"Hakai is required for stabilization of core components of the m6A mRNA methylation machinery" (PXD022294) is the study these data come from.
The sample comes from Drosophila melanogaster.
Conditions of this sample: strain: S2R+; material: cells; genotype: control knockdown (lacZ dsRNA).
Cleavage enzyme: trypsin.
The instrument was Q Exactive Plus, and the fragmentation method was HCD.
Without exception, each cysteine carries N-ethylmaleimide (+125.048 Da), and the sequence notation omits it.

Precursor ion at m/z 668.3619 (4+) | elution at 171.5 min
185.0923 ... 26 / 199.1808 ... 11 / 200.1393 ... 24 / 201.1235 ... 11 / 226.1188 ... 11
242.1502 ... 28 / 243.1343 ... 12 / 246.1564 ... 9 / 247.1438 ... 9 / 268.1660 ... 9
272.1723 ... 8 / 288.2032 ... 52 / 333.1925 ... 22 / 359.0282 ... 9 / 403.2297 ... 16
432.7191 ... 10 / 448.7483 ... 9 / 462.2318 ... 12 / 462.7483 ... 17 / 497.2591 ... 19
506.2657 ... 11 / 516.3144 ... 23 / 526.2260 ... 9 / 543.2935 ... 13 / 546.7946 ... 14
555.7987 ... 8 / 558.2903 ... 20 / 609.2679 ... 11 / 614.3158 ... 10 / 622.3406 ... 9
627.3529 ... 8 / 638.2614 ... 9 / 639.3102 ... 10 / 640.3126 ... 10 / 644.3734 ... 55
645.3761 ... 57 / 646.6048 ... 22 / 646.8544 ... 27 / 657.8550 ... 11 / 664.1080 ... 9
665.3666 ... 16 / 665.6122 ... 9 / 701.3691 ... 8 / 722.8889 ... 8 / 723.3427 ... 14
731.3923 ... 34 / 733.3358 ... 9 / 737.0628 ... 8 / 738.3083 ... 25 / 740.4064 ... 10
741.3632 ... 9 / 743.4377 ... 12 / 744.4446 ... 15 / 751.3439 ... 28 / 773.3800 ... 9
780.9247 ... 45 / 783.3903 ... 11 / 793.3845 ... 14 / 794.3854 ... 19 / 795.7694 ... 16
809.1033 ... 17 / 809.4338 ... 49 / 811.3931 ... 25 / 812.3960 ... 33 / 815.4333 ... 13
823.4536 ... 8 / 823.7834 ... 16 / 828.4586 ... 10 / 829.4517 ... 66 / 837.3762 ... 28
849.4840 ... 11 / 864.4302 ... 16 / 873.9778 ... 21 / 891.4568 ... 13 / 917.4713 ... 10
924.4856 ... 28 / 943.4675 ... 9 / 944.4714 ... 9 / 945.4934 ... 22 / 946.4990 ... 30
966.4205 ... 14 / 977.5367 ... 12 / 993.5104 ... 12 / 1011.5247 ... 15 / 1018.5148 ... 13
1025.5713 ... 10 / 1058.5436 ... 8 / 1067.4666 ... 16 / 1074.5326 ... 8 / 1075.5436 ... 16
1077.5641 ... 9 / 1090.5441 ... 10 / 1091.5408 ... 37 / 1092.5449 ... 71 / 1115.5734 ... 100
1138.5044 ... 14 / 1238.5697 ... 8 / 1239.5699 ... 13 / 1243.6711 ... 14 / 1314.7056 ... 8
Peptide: SPTTRPVGQSVVFAKPTDLENIWK (very strong, 99%)
Mass error: +0.3 ppm
Intensity explained: 33%
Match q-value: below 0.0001
Measured neutral mass: 2669.418 Da
Order not shown by the fragments: T4-R5, P6-Q9, D18-I22, W23-K24
Annotation: b2 = 185.0923 | y2 = 333.1925 | b9²⁺ = 462.7483 | b10-H2O²⁺ = 497.2591 | b10²⁺ = 506.2657 | b5 = 543.2935 | b11-H2O²⁺ = 546.7946 | b11²⁺ = 555.7987 | y9²⁺ = 558.2903 | y10²⁺ = 622.3406 | y23⁴⁺ = 646.6048 | y23⁴⁺ M+1 = 646.8544 | y11²⁺ = 657.8550 | prec-NH3⁴⁺ = 664.1080 | y12²⁺ = 731.3923 | y13²⁺ = 780.9247 | y21³⁺ = 795.7694 | y22³⁺ = 829.4517 | y15²⁺ = 873.9778 | y7 = 917.4713 | b9 = 924.4856 | b10-H2O = 993.5104 | b10 = 1011.5247 | y8 = 1018.5148 | y9 = 1115.5734 | y10 = 1243.6711 | y11 = 1314.7056